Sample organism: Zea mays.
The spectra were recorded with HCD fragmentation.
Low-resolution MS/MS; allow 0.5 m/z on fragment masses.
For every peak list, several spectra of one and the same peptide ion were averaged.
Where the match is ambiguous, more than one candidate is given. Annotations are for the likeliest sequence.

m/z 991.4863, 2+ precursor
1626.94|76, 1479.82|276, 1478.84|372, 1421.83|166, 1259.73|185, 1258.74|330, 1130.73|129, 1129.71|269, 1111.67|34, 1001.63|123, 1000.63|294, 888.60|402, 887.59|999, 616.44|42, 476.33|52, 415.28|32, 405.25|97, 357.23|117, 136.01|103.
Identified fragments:
ion	m/z
Y immonium	136.01
b4	357.23
a5	476.33
y9	887.59
y9 M+1	888.60
y10	1000.63
y10 M+1	1001.63
y11-18	1111.67
y11	1129.71
y11 M+1	1130.73
y12	1258.74
y12 M+1	1259.73
y13	1421.83
y14	1478.84
y14 M+1	1479.82
Sequences that fit:
#1 AVDAFGYEELPYVGGAAPR, 90%
PTMs: none; Formula: C91H132N22O28; Monoisotopic mass: 1980.9581 Da; Matched intensity: 94%; Bonds covered: 7 of 18; Residues the ladder does not order: A1-A4, P11-R19